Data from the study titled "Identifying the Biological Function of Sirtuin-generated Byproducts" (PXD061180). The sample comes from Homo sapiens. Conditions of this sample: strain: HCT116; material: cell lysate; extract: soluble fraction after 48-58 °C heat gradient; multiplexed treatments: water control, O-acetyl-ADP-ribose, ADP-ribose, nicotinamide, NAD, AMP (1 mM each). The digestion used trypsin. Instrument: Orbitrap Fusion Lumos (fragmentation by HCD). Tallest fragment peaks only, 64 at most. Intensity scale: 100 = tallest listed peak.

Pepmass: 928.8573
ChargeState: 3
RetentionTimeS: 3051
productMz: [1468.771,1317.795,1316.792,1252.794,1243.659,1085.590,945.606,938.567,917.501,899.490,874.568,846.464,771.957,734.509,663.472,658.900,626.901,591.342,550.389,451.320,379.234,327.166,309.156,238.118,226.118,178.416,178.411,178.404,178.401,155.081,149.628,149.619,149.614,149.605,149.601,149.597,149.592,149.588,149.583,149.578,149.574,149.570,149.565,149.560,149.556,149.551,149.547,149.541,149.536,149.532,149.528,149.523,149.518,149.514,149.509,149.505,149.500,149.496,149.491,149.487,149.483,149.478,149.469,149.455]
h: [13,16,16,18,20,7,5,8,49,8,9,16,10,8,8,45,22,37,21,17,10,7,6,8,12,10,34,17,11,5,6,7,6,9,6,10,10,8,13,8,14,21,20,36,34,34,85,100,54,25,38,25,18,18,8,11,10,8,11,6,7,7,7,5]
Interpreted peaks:
mz,ion
451.320,y1
550.389,y2
663.472,y3
734.509,y4
938.567,y6
1316.792,y10
658.900,y10++
591.342,b3
846.464,b6
917.501,b7
1085.590,b9
1243.659,b11
1468.771,b14
874.568,y6-CH4SO
945.606,y7-CH4SO
1252.794,y10-CH4SO
626.901,y10-CH4SO++
899.490,b7-H2O
226.118,internal PAG
327.166,internal PGTA
379.234,internal APPL
1317.795,y10 13C
Interpretation: (+304.21)-TGQPGTAPAGTPGAPPLAGM(+15.99)AIVK(+304.21), 90%
PTMs: a TMTpro tag on the N-terminus, oxidation on M20 and a TMTpro tag on K24 | Elemental formula: C111[13C]14H208N28[15N]4O36S | Mass error: -0.0 ppm | Backbone bonds with an ion: 11 of 23 | From protein: Transcription intermediary factor 1-beta (TRIM28, Q13263) | Residues: 531-554